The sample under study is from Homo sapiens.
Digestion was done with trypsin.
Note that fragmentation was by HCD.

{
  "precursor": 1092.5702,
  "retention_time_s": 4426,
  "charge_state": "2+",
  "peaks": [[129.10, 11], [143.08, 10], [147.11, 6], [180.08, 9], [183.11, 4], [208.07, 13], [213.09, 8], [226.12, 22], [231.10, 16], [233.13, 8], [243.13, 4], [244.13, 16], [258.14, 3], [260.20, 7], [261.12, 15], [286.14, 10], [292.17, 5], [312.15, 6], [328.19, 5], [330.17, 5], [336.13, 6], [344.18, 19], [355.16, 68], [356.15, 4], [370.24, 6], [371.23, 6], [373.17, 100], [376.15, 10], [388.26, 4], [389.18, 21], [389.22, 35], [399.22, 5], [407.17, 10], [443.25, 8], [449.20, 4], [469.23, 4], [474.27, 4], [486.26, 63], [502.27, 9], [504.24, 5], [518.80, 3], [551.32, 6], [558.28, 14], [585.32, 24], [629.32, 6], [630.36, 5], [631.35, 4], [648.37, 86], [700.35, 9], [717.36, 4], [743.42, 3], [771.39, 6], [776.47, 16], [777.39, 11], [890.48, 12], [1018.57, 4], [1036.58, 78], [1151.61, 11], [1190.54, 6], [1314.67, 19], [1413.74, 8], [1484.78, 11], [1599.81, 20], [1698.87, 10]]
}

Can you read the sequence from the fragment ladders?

The precursor's neutral mass is 2183.126 Da, given m/z 1092.5702 and charge 2+.

Here is the y series, read from the C-terminus and starting from water plus a proton (19.018):
y1 147.11: +128.09 = K
y2 260.20: +113.09 = L/I
y3 388.26: +128.06 = Q
y4 551.32: +163.06 = Y
y5 648.37: +97.05 = P
y6 776.47: +128.10 = K
y8 1036.58: +260.11 = a gap consistent with L/I + M(+15.99), or P + Y
y9 1151.61: +115.03 = D
y10 1314.67: +163.06 = Y
y11 1413.74: +99.07 = V
y12 1484.78: +71.04 = A
y13 1599.81: +115.03 = D
y14 1698.87: +99.06 = V
Going from the last y ion to the whole peptide (MH+): 485.26 = residues not identified by this step

In the b series, reading runs from the N-terminus and begins at a proton (1.007):
b? 143.08: +142.07 = a mass that would fit A + A
b? 244.13: +101.05 = T
b? 373.17: +129.04 = E
b? 486.26: +113.09 = L/I
b? 585.32: +99.06 = V
b? 700.35: +115.03 = D
b? 771.39: +71.04 = A

Sequence with mass gaps: [gap 142.07]TELVDAVYD[gap 260.11]KPYQLK. I and L are not distinguished.

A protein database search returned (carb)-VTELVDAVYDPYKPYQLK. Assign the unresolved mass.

142.07 Da is (carb)-V, whose residues add up to 142.074.
260.11 Da is PY, whose residues add up to 260.116.
The whole peptide comes to 2183.115 Da, against 2183.126 measured.

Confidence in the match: 99%
Peaks accounted for:
147.11  y_1
260.20  y_2
388.26  y_3
551.32  y_4
648.37  y_5
776.47  y_6
1036.58  y_8
1151.61  y_9
1314.67  y_10
1413.74  y_11
1484.78  y_12
1599.81  y_13
1698.87  y_14
143.08  b_1
244.13  b_2
373.17  b_3
486.26  b_4
585.32  b_5
700.35  b_6
771.39  b_7
129.10  y_1-H2O
370.24  y_3-H2O
371.23  y_3-NH3
631.35  y_5-NH3
226.12  b_2-H2O
355.16  b_3-H2O
213.09  DP internal
231.10  TE internal
233.13  PY-CO internal
243.13  EL internal
261.12  PY internal
286.14  VDA internal
292.17  YK internal
328.19  LVD internal
344.18  TEL internal
376.15  YDP internal
389.18  PYQ internal
389.22  PYK internal
399.22  LVDA internal
443.25  TELV internal
449.20  DAVY internal
502.27  PYQL internal
504.24  DPYK internal
777.39  PYKPYQ internal